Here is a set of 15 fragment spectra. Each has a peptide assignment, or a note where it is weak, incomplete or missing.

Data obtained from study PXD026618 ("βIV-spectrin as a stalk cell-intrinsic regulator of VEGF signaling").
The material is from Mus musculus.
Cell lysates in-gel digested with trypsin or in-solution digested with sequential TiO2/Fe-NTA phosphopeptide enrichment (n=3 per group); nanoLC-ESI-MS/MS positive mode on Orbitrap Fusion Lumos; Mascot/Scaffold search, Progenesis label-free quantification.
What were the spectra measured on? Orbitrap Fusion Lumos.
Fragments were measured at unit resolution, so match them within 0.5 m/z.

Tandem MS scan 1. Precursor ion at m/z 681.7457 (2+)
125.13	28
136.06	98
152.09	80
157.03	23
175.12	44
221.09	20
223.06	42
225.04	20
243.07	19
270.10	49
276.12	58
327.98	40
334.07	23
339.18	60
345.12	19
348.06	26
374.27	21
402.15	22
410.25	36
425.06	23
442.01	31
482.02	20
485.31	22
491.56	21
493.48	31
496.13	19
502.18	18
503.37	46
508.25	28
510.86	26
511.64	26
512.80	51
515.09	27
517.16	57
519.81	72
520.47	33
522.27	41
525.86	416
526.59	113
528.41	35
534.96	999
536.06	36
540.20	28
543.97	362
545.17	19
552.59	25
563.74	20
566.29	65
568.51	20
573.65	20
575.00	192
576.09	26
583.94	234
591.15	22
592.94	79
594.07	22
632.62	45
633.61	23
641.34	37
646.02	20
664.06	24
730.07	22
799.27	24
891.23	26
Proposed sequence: RLS(ph)ASS(ph)TGS(ph)TR
Conf.: tentative, 55%
Not ruled out: RLS(ph)AS(ph)STGS(ph)TR (speculative, 15%); RLS(ph)ASST(ph)GS(ph)TR (speculative, 10%); RLS(ph)ASS(ph)TGST(ph)R (speculative, 5%)
Positional isomers that this scan does not fully resolve.
From protein: Breast cancer anti-estrogen resistance protein 1 (Bcar1, Q61140)
Species: Mus musculus
Peak identities under the best match: 157.03 = y1-H2O | 175.12 = y1 | 270.10 = b2 | 276.12 = y2 | 339.18 = b3-H3PO4 | 345.12 = y3-H3PO4 | 402.15 = y4-H3PO4 | 410.25 = b4-H3PO4 | 503.37 = y5-H3PO4 | 508.25 = b4 | 543.97 = b9^2

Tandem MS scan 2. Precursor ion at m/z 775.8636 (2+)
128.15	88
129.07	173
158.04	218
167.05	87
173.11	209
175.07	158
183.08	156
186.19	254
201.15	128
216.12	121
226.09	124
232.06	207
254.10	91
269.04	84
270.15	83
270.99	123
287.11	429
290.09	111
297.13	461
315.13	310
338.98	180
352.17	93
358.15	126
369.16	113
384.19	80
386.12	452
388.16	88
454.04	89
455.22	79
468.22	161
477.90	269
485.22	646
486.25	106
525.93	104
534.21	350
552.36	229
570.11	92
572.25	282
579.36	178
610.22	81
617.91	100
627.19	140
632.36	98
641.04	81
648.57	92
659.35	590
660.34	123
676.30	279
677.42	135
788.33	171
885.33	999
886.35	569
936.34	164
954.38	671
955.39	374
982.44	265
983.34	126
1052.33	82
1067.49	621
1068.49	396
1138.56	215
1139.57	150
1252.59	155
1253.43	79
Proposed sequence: VTNAIS(ph)PESSPGVGR
Conf.: firm, 99%
Not ruled out: none close
Modifications: phosphorylation on S6
Precursor mass error: -0.7 ppm
Cleavages seen: 12 of 14
From protein: Pericentriolar material 1 protein (Pcm1, Q9R0L6)
Species: Mus musculus
Stretches of unproven order: V1-T2, G12-V13
Peak identities: 158.04 = y1-NH3 | 173.11 = a2 | 175.07 = y1 | 183.08 = b2-H2O | 201.15 = b2 | 232.06 = y2 | 287.11 = a3 | 297.13 = b3-H2O | 315.13 = b3 | 358.15 = a4 | 369.16 = b4-NH3 | 386.12 = b4 | 388.16 = y4 | 468.22 = y5-NH3 | 477.90 = y10-H3PO4^2 | 485.22 = y5 | 486.25 = y5 iso1 | 534.21 = y11-H3PO4^2 | 572.25 = y6 | 659.35 = y7 | 660.34 = y7 iso1 | 788.33 = y8 | 885.33 = y9 | 886.35 = y9 iso1 | 954.38 = y10-H3PO4 | 955.39 = y10-H3PO4 iso1 | 1052.33 = y10 | 1067.49 = y11-H3PO4 | 1068.49 = y11-H3PO4 iso1 | 1138.56 = y12-H3PO4 | 1139.57 = y12-H3PO4 iso1 | 1252.59 = y13-H3PO4 | 1253.43 = y13-H3PO4 iso1

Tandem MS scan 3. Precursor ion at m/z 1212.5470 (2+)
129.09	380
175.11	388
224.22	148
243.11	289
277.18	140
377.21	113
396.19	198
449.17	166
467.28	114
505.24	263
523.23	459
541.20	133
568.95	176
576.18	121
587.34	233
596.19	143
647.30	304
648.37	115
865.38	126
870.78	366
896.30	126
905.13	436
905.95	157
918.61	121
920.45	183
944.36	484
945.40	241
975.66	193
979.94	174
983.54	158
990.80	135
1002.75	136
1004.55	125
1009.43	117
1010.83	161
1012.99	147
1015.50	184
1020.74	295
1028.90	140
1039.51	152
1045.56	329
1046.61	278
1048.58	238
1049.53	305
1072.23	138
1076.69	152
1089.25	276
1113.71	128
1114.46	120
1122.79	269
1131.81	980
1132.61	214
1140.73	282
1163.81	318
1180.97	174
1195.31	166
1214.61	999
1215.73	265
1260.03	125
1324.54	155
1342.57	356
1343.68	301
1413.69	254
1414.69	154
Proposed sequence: (ac)-AEM(ox)KS(ph)PTKAEPATPAEAAQSDR
Conf.: fair, 75%
Not ruled out: (ac)-AEM(ox)KSPTKAEPAT(ph)PAEAAQSDR (speculative, 20%)
Positional isomers that this scan does not fully resolve.
From protein: Myb-binding protein 1A (Mybbp1a, Q7TPV4)
Species: Mus musculus
Peak identities under the best match: 175.11 = y1 | 243.11 = b2 | 377.21 = y3 | 505.24 = y4 | 576.18 = y5 | 587.34 = b5-H3PO4 | 647.30 = y6 | 648.37 = y6 iso1 | 865.38 = b7-H2O | 870.78 = y17^2 | 905.13 = y18-H3PO4^2 | 944.36 = y9 | 945.40 = y9 iso1 | 975.66 = b19-H3PO4^2 | 1045.56 = y10 | 1046.61 = y10 iso1 | 1076.69 = b21-H3PO4^2 | 1163.81 = parent-H3PO4^2 | 1342.57 = y13 | 1343.68 = y13 iso1 | 1413.69 = y14 | 1414.69 = y14 iso1

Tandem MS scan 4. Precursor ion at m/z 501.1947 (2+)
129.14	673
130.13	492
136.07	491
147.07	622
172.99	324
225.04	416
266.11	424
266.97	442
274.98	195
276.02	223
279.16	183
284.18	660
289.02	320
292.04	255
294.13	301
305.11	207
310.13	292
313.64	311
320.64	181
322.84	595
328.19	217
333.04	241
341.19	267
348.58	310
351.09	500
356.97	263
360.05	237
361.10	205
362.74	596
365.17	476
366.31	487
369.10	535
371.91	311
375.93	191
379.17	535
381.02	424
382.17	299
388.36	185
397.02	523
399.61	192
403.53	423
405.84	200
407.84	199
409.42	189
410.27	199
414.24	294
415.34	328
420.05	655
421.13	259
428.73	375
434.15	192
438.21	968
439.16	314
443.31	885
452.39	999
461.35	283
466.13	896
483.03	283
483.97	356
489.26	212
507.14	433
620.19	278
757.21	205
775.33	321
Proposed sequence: GDSHS(ph)PGHK
Conf.: fair, 70%
Not ruled out: GDS(ph)HSPGHK (speculative, 25%)
Positional isomers that this scan does not fully resolve.
From protein: Serine/arginine repetitive matrix protein 2 (Srrm2, Q8BTI8)
Species: Mus musculus
Peak identities under the best match: 129.14 = y1-H2O | 147.07 = y1 | 172.99 = b2 | 266.11 = y2-H2O | 284.18 = y2 | 341.19 = y3 | 371.91 = y6^2 | 379.17 = b8-H3PO4^2 or b4-H2O | 397.02 = b4 | 415.34 = y7^2 | 438.21 = y4 | 439.16 = y4 iso1 | 452.39 = parent-H3PO4^2 | 466.13 = b5-H3PO4 | 507.14 = y5-H3PO4 | 620.19 = b7-H3PO4 | 757.21 = b8-H3PO4

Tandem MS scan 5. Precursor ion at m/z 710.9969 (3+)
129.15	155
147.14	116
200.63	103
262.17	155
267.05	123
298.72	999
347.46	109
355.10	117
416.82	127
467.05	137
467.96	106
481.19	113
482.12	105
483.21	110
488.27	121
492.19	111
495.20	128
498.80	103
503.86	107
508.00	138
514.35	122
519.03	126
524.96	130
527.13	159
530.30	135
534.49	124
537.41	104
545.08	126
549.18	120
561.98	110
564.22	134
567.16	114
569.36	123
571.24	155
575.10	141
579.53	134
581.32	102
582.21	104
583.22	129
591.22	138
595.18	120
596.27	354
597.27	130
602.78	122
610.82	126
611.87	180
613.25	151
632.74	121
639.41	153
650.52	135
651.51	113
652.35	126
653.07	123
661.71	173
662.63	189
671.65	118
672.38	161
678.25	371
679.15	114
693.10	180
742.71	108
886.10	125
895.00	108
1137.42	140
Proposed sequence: unknown

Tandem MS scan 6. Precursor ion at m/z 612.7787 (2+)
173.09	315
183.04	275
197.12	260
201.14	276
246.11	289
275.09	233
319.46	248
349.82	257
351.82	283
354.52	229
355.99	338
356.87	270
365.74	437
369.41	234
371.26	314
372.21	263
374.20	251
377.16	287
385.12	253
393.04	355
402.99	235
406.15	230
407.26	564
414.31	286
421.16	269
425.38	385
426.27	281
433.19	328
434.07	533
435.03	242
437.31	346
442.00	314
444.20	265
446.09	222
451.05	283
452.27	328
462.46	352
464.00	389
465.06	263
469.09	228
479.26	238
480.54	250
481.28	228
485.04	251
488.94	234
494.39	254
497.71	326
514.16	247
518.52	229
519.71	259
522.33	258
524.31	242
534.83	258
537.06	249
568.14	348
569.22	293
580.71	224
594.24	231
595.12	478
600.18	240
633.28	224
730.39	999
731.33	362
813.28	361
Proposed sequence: VTLT(ph)PEEEAR
Conf.: good, 95%
Not ruled out: VT(ph)LTPEEEAR (speculative, 5%)
Positional isomers that this scan does not fully resolve.
Modifications: phosphorylation on T4
Precursor mass error: -0.5 ppm
Cleavages seen: 4 of 9
From protein: L-lactate dehydrogenase A chain (Ldha, P06151)
Species: Mus musculus
Stretches of unproven order: V1-T2, L3-T4, A9-R10
Peak identities under the best match: 173.09 = a2 | 183.04 = b2-H2O | 201.14 = b2 | 246.11 = y2 | 365.74 = y6^2 | 407.26 = y7-H3PO4^2 | 494.39 = b5-H3PO4 | 633.28 = y5 | 730.39 = y6 | 731.33 = y6 iso1 | 813.28 = y7-H3PO4

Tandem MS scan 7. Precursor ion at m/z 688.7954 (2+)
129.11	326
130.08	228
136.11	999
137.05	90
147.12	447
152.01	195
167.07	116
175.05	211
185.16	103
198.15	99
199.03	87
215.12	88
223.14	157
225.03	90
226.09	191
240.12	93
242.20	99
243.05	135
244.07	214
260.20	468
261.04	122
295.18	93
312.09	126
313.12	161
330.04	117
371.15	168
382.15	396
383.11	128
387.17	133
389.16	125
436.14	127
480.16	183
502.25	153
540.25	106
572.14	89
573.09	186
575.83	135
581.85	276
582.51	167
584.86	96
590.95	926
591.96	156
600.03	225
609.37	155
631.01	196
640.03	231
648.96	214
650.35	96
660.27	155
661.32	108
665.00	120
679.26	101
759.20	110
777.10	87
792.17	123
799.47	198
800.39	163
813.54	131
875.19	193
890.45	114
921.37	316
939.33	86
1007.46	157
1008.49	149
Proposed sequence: RSS(ph)S(ph)PAELELK
Conf.: fair, 65%
Not ruled out: RS(ph)SS(ph)PAELELK (speculative, 35%)
Positional isomers that this scan does not fully resolve.
From protein: Ral GTPase-activating protein subunit alpha-2 (Ralgapa2, A3KGS3)
Species: Mus musculus
Peak identities under the best match: 129.11 = a1 | 147.12 = y1 | 226.09 = b2-H2O | 242.20 = y2-H2O | 244.07 = b2 | 260.20 = y2 | 313.12 = b3-H3PO4 | 371.15 = y3-H2O | 389.16 = y3 | 480.16 = b4-H3PO4 | 502.25 = y4 | 799.47 = y7 | 875.19 = b7

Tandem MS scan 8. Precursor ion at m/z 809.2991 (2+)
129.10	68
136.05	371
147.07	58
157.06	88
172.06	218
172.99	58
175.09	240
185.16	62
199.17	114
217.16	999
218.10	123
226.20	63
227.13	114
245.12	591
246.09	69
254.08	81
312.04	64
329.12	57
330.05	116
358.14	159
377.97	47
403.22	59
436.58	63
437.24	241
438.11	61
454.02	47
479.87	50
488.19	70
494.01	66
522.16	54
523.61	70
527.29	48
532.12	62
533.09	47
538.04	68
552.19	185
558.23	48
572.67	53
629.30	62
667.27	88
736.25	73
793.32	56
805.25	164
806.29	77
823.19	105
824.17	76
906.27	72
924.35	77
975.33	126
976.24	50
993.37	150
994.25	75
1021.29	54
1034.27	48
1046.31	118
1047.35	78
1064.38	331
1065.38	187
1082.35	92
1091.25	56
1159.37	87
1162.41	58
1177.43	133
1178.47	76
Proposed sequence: MLLAS(ph)TSS(ph)DDFDR
Conf.: tentative, 60%
Not ruled out: MLLAS(ph)TS(ph)SDDFDR (speculative, 25%); MLLAS(ph)T(ph)SSDDFDR (speculative, 5%)
Positional isomers that this scan does not fully resolve.
From protein: Pleckstrin homology-like domain family B member 2 (Phldb2, Q8K1N2)
Species: Mus musculus
Peak identities under the best match: 157.06 = y1-H2O | 175.09 = y1 | 217.16 = a2 | 227.13 = b2-H2O | 245.12 = b2 | 358.14 = b3 | 437.24 = y3 | 438.11 = y3 iso1 | 552.19 = y4 | 667.27 = y5 | 736.25 = y6-H3PO4 | 823.19 = y7-H3PO4 | 924.35 = y8-H3PO4 | 1091.25 = y9-H3PO4 | 1162.41 = y10-H3PO4

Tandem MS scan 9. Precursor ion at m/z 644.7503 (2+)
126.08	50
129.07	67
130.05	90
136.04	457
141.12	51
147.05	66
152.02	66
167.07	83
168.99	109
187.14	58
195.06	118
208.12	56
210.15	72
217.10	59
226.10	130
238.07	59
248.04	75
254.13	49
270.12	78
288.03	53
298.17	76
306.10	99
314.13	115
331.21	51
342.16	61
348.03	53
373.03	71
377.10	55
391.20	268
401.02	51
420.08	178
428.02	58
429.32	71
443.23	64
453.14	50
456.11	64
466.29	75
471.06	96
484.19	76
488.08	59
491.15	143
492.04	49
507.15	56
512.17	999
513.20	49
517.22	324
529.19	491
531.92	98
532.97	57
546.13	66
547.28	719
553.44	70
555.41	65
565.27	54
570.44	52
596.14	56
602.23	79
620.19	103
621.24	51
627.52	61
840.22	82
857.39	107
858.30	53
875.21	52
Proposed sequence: no confident match

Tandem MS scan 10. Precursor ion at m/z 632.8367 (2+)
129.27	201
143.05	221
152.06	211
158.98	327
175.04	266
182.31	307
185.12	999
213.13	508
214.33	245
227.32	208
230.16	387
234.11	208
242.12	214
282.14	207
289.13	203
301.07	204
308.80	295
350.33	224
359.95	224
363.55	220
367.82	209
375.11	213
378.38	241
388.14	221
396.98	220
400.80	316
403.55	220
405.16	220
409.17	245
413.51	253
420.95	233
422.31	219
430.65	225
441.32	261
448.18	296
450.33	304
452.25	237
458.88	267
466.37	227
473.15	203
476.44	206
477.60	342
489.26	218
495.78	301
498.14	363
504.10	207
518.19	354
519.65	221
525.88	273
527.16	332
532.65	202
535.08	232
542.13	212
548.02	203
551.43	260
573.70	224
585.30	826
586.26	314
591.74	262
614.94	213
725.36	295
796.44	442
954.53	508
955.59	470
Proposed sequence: LVSAAAS(ph)PSLIR
Conf.: firm, 98%
Not ruled out: none close
Modifications: phosphorylation on S7
Precursor mass error: +0.0 ppm
Cleavages seen: 3 of 11
From protein: Lamina-associated polypeptide 2, isoforms alpha/zeta (Tmpo, Q61033)
Species: Mus musculus
Stretches of unproven order: L1-V2, S3-S7, P8-I11
Peak identities: 175.04 = y1 | 185.12 = a2 | 213.13 = b2 | 282.14 = b3-H2O | 527.16 = y10^2 or y11-H3PO4^2 | 585.30 = y5 | 586.26 = y5 iso1 | 725.36 = y7-H3PO4 | 796.44 = y8-H3PO4 | 954.53 = y10-H3PO4

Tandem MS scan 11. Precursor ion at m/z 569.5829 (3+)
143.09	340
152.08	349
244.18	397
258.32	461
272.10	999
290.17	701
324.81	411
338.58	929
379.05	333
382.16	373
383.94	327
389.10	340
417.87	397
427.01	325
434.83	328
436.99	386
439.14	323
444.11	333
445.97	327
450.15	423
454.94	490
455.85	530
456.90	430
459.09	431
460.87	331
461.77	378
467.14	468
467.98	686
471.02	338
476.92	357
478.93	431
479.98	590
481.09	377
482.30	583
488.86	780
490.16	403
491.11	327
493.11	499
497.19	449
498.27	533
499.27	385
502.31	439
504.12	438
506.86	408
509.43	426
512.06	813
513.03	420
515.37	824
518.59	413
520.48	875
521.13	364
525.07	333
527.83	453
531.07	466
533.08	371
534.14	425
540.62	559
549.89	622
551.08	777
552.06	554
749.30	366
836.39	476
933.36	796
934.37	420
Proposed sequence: unknown

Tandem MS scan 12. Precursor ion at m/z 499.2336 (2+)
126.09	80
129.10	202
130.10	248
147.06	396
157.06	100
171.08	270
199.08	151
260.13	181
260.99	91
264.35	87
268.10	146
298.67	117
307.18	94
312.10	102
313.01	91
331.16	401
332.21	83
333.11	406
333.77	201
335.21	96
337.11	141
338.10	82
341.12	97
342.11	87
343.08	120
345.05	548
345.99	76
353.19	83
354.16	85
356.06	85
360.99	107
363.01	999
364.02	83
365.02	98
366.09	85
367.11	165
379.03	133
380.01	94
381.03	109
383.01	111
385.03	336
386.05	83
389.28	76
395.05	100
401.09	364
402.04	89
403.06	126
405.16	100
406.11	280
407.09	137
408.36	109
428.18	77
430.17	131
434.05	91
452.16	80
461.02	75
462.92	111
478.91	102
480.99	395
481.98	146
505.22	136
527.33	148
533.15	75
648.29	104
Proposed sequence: ESSS(ph)PVALK
Conf.: fair, 65%
Not ruled out: ESS(ph)SPVALK (speculative, 20%); ES(ph)SSPVALK (speculative, 10%)
Positional isomers that this scan does not fully resolve.
From protein: Pleckstrin homology domain-containing family G member 3 (Plekhg3, Q4VAC9)
Species: Mus musculus
Peak identities under the best match: 147.06 = y1 | 199.08 = b2-H2O | 260.13 = y2 | 331.16 = y3 | 430.17 = y4 | 527.33 = y5

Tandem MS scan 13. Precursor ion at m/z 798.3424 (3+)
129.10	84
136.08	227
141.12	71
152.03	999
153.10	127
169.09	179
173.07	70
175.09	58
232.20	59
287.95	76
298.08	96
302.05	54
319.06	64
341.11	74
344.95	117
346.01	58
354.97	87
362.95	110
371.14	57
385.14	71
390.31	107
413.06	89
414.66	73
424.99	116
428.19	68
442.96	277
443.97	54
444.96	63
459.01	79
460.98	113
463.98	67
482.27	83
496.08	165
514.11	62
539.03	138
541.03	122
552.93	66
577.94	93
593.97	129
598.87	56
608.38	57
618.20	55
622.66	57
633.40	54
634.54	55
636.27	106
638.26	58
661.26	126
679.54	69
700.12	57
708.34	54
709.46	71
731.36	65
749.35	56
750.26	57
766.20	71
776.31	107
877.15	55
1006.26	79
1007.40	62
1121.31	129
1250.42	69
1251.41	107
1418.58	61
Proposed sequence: AS(ph)PTPAELQPAEDTEDEAAAGSR
Conf.: fair, 70%
Not ruled out: ASPT(ph)PAELQPAEDTEDEAAAGSR (speculative, 25%)
Positional isomers that this scan does not fully resolve.
From protein: Helicase POLQ-like (Helq, Q2VPA6)
Species: Mus musculus
Peak identities under the best match: 141.12 = b2-H3PO4 | 175.09 = y1 | 302.05 = y3-NH3 | 319.06 = y3 | 390.31 = y4 | 460.98 = y5 | 636.27 = b7-H3PO4 | 661.26 = y7 or y13^2 | 749.35 = b8-H3PO4 | 776.31 = y8 | 1006.26 = y10 | 1007.40 = y10 iso1 | 1121.31 = y11 | 1250.42 = y12 | 1418.58 = y14

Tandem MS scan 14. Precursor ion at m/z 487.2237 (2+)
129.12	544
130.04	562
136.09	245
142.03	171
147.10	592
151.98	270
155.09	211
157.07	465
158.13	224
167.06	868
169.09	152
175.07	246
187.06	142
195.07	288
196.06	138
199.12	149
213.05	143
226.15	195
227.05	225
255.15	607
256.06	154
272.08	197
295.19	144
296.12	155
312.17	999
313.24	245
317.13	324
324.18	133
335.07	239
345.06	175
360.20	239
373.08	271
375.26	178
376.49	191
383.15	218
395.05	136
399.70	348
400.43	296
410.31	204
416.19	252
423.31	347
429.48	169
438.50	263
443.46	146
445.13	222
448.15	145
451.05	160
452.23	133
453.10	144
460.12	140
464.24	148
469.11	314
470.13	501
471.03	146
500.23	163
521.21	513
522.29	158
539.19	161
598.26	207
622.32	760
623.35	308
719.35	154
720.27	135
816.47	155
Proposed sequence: SS(ph)PTGFGIK
Conf.: fair, 70%
Not ruled out: S(ph)SPTGFGIK (speculative, 25%)
Positional isomers that this scan does not fully resolve.
From protein: Zinc finger CCCH-type antiviral protein 1 (Zc3hav1, Q3UPF5)
Species: Mus musculus
Peak identities under the best match: 129.12 = y1-H2O | 147.10 = y1 | 157.07 = b2-H3PO4 | 227.05 = a2 | 255.15 = b2 | 312.17 = y6^2 | 317.13 = y3 | 324.18 = a3 | 360.20 = y7^2 | 438.50 = parent-H3PO4^2 | 453.10 = b4 | 464.24 = y4 | 521.21 = y5 | 522.29 = y5 iso1 | 622.32 = y6 | 623.35 = y6 iso1 | 719.35 = y7

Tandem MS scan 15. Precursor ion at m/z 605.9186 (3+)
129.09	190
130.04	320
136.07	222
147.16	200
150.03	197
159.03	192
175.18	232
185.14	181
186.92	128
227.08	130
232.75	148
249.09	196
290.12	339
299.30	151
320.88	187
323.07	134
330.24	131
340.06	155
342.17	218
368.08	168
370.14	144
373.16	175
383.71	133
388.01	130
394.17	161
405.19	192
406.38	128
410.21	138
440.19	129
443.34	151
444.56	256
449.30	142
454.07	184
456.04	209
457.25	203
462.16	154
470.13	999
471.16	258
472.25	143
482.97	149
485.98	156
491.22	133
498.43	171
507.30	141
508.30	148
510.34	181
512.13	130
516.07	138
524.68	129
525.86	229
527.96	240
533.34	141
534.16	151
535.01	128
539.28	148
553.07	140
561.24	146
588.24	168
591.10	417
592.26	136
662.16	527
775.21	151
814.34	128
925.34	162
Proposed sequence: KDELS(ph)DWSLAGEDDR
Conf.: fair, 70%
Not ruled out: KDELSDWS(ph)LAGEDDR (speculative, 30%)
Positional isomers that this scan does not fully resolve.
From protein: RNA-binding protein FXR1 (Fxr1, Q61584)
Species: Mus musculus
Peak identities under the best match: 159.03 = imm W | 175.18 = y1 | 227.08 = b2-NH3 | 290.12 = y2 | 373.16 = b3 | 405.19 = y3 | 524.68 = y9^2 | 534.16 = y4 | 591.10 = y5 | 592.26 = y5 iso1 | 662.16 = y6 | 775.21 = y7